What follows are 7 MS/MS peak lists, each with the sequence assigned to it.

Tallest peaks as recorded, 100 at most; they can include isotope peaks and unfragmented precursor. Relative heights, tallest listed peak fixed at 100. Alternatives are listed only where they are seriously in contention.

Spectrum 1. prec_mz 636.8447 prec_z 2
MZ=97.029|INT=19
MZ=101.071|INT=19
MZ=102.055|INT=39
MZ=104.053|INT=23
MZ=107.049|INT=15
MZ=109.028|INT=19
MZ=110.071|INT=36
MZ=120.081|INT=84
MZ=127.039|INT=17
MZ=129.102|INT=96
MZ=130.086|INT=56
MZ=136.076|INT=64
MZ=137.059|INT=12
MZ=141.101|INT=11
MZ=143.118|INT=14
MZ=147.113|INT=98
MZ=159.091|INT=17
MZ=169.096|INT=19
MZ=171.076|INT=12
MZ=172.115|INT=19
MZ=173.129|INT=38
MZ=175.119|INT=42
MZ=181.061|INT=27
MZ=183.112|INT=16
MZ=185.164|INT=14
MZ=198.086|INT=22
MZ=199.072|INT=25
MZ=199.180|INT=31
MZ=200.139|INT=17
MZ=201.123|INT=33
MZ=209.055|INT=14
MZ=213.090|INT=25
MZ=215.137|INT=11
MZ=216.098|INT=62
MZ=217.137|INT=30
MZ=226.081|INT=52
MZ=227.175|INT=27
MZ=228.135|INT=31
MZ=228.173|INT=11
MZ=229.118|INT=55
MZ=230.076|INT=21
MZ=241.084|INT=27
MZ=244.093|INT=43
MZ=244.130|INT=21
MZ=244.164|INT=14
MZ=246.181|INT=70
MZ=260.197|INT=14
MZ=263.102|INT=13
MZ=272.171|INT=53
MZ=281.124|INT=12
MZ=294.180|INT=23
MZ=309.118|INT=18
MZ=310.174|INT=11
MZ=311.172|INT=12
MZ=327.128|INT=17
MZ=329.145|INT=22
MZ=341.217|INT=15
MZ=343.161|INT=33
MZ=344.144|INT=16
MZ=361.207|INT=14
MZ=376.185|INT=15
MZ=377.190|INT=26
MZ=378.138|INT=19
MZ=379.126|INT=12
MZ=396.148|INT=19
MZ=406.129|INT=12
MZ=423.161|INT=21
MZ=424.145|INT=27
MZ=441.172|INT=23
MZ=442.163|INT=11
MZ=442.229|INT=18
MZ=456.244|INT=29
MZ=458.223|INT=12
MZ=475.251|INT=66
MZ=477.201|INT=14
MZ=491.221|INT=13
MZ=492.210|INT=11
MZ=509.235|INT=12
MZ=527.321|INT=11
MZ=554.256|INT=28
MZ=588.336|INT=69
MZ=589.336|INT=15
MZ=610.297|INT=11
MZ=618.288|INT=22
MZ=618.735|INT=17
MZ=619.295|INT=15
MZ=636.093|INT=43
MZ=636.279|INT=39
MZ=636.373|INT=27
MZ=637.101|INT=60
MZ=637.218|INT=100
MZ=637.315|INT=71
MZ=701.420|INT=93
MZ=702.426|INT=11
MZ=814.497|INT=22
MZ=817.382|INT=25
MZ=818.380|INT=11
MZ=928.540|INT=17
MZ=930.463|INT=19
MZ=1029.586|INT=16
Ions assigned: 147.11 y1, 246.18 y2, 361.21 y3, 475.25 y4, 588.34 y5, 701.42 y6, 814.50 y7, 928.54 y8, 1029.59 y9, 244.09 b2, 129.10 y1-18, 130.09 y1-17, 458.22 y4-17, 226.08 b2-18, 327.13 b3-18, 441.17 b4-18, 442.16 b4-17, 554.26 b5-18, 102.06 a1, 216.10 a2, 329.15 NDV internal, 341.22 NIL internal, 343.16 IND internal, 442.23 INDV internal, 456.24 LIND internal, 589.34 y5+i, 702.43 y6+i
Top candidate: ENTNILINDVK - very high, 99%

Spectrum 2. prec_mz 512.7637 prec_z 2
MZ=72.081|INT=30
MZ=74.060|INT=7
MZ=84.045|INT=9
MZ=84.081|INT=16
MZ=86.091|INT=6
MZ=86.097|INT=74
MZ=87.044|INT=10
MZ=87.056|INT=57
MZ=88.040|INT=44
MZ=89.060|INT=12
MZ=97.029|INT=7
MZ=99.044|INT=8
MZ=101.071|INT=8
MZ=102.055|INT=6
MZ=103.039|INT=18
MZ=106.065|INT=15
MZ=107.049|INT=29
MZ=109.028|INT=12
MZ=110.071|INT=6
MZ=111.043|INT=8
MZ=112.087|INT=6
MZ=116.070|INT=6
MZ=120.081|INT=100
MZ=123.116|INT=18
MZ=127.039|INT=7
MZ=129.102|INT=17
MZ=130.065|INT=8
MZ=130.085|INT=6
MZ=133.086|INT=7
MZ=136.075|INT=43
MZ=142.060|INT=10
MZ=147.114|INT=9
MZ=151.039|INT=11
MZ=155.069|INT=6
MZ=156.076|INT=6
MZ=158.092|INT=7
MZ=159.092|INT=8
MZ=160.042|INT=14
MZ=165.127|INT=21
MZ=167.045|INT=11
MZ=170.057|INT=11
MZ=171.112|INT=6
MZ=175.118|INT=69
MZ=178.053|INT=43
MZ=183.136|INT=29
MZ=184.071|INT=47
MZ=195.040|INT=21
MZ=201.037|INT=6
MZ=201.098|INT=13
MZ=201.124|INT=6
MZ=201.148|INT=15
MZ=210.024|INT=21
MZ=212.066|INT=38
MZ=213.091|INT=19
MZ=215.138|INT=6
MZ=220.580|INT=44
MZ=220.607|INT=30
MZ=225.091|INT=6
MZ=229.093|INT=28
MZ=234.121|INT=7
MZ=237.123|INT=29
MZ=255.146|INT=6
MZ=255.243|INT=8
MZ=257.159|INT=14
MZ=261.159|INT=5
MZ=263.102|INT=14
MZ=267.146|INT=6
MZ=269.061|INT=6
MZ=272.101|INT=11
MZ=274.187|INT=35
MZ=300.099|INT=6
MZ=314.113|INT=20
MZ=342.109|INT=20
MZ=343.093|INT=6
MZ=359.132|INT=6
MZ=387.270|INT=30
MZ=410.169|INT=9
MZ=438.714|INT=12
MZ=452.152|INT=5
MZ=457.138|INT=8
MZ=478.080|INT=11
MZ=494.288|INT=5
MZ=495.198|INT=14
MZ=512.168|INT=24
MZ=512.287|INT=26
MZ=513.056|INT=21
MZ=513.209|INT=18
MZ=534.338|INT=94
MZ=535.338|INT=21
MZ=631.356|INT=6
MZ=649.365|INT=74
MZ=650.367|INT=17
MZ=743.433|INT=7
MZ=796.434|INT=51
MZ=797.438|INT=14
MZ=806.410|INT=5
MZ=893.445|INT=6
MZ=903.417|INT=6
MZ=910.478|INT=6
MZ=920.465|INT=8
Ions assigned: 175.12 y1, 274.19 y2, 387.27 y3, 534.34 y4, 649.37 y5, 796.43 y6, 910.48 y7, 229.09 b2, 158.09 y1-17, 257.16 y2-17, 631.36 y5-18, 893.45 y7-17, 212.07 b2-17, 359.13 b3-17, 87.06 a1, 201.10 a2, 261.16 FL internal, 263.10 FD internal, 410.17 FDF internal, 72.08 imm V, 86.10 imm L/I, 88.04 imm D, 112.09 imm R-17, 120.08 imm F, 535.34 y4+i, 650.37 y5+i, 797.44 y6+i
Top candidate: NNFDFLVR - very high, 99%

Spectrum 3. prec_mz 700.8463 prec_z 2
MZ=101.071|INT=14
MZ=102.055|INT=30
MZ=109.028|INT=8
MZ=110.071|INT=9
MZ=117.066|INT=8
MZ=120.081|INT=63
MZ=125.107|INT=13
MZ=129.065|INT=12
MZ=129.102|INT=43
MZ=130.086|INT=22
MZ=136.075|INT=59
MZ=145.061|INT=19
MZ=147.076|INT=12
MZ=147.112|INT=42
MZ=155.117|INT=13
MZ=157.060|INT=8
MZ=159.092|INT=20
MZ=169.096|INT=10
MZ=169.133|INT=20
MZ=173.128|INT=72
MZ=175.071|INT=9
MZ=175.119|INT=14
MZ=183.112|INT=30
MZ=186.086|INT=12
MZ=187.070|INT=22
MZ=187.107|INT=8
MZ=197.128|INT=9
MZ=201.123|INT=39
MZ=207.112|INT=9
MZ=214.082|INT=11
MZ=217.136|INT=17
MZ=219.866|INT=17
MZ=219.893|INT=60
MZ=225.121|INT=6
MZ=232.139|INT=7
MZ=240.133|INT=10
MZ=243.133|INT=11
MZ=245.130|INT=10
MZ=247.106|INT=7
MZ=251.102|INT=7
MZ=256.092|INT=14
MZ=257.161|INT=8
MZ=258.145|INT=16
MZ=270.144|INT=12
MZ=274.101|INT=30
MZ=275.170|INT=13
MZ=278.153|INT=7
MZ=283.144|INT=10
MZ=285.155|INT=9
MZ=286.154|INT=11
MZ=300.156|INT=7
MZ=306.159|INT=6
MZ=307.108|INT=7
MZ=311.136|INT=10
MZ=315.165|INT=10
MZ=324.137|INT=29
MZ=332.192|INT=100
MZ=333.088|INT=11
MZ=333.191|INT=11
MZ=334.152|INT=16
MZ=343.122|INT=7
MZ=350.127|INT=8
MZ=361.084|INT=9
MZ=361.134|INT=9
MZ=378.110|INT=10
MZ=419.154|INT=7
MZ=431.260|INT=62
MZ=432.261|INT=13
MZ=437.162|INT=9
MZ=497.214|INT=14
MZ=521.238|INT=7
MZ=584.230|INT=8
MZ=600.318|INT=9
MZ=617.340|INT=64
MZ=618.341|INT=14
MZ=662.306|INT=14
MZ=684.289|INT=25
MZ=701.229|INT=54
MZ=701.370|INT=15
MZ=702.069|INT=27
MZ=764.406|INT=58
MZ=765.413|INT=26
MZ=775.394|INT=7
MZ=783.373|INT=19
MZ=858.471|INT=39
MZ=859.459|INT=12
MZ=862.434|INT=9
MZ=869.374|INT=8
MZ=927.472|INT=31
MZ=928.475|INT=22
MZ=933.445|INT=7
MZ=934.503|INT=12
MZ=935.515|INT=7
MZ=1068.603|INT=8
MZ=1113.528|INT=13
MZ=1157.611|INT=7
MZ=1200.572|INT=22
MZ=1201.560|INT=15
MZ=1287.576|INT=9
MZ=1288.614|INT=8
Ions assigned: 147.11 y1, 275.17 y2, 332.19 y3, 431.26 y4, 617.34 y5, 764.41 y6, 927.47 y7, 1113.53 y9, 1200.57 y10, 201.12 b2, 129.10 y1-18, 130.09 y1-17, 257.16 y2-18, 258.15 y2-17, 315.17 y3-17, 600.32 y5-17, 183.11 b2-18, 270.14 b3-18, 173.13 a2, 117.07 SG-28 internal, 145.06 SG internal, 147.08 SS-28 internal, 157.06 SS-18 internal, 175.07 SS internal, 186.09 GQ internal, 187.07 GE internal, 256.09 SGE-18 internal, 274.10 SGE internal, 283.14 YF-28 internal, 285.16 VGQ internal, 286.15 WV internal, 306.16 FW-28 internal, 311.14 YF internal, 334.15 FW internal, 361.13 SSGE internal, 437.16 SGEY internal, 497.21 YFW internal, 101.07 imm Q, 102.06 imm E, 120.08 imm F, 136.08 imm Y, 159.09 imm W, 432.26 y4+i, 618.34 y5+i, 765.41 y6+i, 928.48 y7+i
Top candidate: LSSGEYFWVGQK - very high, 99%

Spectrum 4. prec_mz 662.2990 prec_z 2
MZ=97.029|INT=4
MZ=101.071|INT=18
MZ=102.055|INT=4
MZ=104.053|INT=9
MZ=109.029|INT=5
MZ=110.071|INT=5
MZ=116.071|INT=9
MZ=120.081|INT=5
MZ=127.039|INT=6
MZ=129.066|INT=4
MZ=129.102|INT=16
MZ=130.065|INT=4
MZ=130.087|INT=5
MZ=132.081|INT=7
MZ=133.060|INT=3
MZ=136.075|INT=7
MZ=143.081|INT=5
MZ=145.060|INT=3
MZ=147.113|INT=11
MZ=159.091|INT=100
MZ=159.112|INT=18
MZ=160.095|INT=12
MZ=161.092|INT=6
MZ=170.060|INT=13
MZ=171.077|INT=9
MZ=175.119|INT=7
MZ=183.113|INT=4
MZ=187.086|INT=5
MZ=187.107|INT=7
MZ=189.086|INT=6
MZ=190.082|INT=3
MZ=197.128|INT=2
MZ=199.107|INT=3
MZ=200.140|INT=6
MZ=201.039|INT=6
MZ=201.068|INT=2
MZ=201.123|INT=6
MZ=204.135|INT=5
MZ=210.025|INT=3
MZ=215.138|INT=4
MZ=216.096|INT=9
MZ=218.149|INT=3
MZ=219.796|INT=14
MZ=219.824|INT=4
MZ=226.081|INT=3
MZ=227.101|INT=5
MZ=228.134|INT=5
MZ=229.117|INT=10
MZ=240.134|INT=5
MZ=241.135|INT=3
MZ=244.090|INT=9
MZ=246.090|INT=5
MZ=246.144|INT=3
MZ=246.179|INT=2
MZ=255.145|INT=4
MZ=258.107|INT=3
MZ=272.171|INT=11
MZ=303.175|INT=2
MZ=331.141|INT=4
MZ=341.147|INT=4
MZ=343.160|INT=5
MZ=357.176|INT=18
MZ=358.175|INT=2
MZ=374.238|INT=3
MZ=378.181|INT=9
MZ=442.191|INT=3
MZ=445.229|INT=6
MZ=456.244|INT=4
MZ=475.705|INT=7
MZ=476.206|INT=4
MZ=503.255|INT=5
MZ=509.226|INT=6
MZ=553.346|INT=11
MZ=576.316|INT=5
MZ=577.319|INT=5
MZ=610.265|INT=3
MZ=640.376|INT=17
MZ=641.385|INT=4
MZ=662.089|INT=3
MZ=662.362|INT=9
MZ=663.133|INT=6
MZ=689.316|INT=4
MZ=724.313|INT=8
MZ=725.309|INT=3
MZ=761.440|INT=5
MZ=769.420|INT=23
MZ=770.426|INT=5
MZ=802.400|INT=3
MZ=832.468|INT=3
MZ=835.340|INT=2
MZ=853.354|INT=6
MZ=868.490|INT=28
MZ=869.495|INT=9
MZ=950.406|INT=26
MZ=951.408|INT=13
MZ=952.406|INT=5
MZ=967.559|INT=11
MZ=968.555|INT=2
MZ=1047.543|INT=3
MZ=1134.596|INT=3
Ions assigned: 147.11 y1, 218.15 y2, 378.18 y3, 509.23 y4, 610.27 y5, 724.31 y6, 853.35 y7, 950.41 y8, 475.71 y8(2+), 187.11 b2, 129.10 y1-18, 130.09 y1-17, 200.14 y2-18, 201.12 y2-17, 835.34 y7-18, 159.11 a2, 341.15 PEN internal, 442.19 PENT internal, 102.06 imm E, 104.05 imm M, 159.09 imm W, 160.10 imm W+i, 476.21 y8(2+)+i, 951.41 y8+i, 952.41 y8+2i
Top candidate: SVWPENTMC[Carbamidomethyl]AK isolated at M+1 - high, 90%

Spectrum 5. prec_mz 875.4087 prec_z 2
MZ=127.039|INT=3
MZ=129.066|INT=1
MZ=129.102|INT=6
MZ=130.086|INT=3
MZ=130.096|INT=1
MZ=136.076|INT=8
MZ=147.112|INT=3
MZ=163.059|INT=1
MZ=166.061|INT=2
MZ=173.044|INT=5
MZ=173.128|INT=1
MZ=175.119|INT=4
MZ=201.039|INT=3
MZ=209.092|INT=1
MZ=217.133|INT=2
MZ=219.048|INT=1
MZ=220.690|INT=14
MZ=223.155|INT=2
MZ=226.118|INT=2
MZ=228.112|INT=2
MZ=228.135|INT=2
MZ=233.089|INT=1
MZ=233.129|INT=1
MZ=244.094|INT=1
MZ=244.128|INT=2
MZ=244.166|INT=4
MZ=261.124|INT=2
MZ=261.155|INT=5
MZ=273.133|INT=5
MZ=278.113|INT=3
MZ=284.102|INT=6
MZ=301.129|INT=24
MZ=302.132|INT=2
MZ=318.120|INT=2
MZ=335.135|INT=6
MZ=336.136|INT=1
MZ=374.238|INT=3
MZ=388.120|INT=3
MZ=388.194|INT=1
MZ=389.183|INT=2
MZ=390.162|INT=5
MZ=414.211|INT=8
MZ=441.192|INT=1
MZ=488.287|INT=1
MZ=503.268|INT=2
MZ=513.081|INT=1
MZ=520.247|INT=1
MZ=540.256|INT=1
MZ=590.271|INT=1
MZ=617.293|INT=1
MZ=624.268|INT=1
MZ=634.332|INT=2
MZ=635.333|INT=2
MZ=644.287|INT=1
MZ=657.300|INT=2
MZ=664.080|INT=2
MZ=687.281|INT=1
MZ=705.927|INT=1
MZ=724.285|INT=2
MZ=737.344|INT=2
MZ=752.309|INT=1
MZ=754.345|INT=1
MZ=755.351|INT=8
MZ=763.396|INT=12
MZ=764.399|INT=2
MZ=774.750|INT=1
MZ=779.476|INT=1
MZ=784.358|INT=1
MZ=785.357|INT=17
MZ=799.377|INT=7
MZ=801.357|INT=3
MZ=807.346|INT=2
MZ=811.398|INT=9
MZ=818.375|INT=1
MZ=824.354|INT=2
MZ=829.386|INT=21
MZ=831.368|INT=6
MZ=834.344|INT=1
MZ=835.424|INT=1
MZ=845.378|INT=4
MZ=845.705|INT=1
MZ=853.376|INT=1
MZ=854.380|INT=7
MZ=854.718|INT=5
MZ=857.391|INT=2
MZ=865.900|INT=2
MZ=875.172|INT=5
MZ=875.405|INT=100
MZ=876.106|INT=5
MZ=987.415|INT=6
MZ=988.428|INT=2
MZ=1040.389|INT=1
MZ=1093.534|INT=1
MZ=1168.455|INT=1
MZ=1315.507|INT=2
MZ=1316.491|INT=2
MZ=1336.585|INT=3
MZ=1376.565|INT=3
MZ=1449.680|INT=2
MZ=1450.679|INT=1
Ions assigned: 147.11 y1, 261.16 y2, 374.24 y3, 763.40 y6, 1336.59 y11, 1449.68 y12, 301.13 b2, 414.21 b3, 657.30 b5, 987.42 b8, 624.27 b10(2+), 1376.57 b11, 129.10 y1-18, 130.09 y1-17, 244.13 y2-17, 785.36 y13-17(2+), 854.38 b7-18, 273.13 a2, 875.41 precursor(2+), 390.16 PYE internal, 617.29 PYEIN internal, 136.08 imm Y, 302.13 b2+i, 764.40 y6+i, 1450.68 y12+i
Top candidate: YHINENTDPYEINK - very high, 99%

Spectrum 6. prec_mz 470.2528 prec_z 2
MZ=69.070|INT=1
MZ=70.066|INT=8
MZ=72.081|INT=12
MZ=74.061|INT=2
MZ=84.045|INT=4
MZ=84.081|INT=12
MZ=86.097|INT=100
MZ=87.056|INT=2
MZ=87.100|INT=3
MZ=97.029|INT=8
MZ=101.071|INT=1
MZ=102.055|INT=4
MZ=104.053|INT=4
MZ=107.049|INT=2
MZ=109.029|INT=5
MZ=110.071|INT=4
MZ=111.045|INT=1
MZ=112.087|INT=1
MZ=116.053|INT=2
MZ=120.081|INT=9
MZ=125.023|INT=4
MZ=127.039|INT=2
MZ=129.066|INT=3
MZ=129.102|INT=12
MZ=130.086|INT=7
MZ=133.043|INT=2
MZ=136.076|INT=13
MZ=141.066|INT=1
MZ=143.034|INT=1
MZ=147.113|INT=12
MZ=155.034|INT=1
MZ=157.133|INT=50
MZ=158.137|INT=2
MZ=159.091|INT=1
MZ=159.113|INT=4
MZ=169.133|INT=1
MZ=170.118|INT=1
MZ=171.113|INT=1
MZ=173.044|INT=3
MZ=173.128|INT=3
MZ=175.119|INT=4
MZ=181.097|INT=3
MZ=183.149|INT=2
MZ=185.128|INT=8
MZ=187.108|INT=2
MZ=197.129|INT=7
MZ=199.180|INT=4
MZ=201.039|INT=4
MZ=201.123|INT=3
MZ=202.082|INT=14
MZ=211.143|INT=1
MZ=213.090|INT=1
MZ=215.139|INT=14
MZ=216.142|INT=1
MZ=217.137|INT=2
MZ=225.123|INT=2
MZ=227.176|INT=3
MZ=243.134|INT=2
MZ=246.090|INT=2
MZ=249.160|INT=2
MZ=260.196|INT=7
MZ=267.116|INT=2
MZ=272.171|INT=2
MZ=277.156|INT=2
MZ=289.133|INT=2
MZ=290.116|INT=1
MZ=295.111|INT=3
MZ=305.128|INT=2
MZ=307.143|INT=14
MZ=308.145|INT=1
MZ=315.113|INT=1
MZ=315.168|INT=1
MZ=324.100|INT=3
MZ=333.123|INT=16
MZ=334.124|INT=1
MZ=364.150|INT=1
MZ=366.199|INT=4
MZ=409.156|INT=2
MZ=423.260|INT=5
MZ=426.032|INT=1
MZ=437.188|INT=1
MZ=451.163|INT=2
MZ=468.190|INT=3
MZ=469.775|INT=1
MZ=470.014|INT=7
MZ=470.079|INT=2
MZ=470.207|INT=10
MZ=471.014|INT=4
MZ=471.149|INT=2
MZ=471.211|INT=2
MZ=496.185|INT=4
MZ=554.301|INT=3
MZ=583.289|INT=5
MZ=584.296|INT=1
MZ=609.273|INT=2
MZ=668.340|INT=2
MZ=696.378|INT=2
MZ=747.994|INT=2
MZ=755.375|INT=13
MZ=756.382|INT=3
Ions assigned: 147.11 y1, 260.20 y2, 423.26 y3, 554.30 y4, 668.34 y5, 755.38 y6, 185.13 b2, 129.10 y1-18, 130.09 y1-17, 157.13 a2, 173.13 LS-28 internal, 201.12 LS internal, 202.08 SN internal, 246.09 NM internal, 249.16 YL-28 internal, 267.12 MY-28 internal, 277.16 YL internal, 295.11 MY internal, 315.11 SNM-18 internal, 315.17 LSN internal, 333.12 SNM internal, 409.16 NMY internal, 496.19 SNMY internal, 84.08 imm K-17, 86.10 imm L/I, 87.06 imm N, 104.05 imm M, 136.08 imm Y, 87.10 imm L/I+i, 158.14 a2+i, 334.12 SNM internal+i, 756.38 y6+i
Top candidate: ALSNMYLK - very high, 99%

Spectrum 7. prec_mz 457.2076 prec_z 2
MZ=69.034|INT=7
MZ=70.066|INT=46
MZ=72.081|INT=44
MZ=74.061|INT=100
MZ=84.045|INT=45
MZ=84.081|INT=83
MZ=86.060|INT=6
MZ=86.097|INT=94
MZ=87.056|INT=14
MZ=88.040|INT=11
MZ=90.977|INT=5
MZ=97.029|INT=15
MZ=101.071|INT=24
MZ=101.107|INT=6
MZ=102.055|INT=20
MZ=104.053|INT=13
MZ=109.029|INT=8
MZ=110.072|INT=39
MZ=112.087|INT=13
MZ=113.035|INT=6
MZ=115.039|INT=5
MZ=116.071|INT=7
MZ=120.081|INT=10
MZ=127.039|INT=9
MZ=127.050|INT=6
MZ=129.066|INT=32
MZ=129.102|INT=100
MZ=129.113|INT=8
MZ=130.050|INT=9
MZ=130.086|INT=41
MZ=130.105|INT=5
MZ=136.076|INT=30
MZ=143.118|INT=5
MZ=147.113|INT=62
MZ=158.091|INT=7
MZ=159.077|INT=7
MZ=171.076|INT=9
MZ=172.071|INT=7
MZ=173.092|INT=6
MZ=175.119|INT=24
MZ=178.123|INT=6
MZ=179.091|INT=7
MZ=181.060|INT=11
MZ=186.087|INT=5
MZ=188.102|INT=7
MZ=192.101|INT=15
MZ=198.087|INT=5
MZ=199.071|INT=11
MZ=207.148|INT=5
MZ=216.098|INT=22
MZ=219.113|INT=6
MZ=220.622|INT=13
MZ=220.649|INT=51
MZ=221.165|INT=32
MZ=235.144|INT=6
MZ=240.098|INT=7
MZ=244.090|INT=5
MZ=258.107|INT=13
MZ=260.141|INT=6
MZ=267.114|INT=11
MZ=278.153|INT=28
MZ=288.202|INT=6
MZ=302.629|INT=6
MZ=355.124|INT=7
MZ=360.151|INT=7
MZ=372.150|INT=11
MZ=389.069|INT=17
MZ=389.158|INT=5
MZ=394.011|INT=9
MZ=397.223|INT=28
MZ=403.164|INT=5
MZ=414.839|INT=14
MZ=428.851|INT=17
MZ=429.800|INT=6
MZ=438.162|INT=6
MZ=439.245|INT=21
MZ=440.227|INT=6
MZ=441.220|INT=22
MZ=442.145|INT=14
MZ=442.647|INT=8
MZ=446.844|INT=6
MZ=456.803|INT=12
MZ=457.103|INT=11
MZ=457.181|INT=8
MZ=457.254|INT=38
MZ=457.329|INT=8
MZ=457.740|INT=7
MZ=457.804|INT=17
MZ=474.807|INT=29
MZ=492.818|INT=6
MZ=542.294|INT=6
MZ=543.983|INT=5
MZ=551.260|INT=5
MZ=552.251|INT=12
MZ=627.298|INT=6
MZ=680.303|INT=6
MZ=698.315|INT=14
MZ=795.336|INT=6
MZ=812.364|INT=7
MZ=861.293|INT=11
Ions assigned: 147.11 y1, 278.15 y2, 441.22 y3, 698.32 y5, 812.36 y6, 216.10 b2, 129.10 y1-18, 130.09 y1-17, 260.14 y2-18, 552.25 y4-17, 680.30 y5-18, 795.34 y6-17, 198.09 b2-18, 199.07 b2-17, 74.06 a1, 188.10 a2, 372.15 NEQ internal, 84.05 imm E-18, 84.08 imm K-17, 87.06 imm N, 101.07 imm Q, 101.11 imm K, 102.06 imm E, 104.05 imm M, 136.08 imm Y
Top candidate: TNEQYMK - very high, 98%

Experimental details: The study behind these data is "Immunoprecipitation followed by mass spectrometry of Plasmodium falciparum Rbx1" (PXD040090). The sample was prepared from Plasmodium falciparum 3D7. Interaction partners of the Plasmodium falciparum RING-box protein Rbx1 were identified by Myc-Trap immunoprecipitation from parasites episomally expressing myc-tagged PfRbx1. Wild type D10 parasites processed the same way served as the control, with three experiments each. Sample conditions: treatment: Myc-Trap immunoprecipitation; extract: anti-Myc immunoprecipitate eluate. The sample was digested using trypsin. Peptides were fragmented with HCD and the spectra were recorded on Q Exactive HF.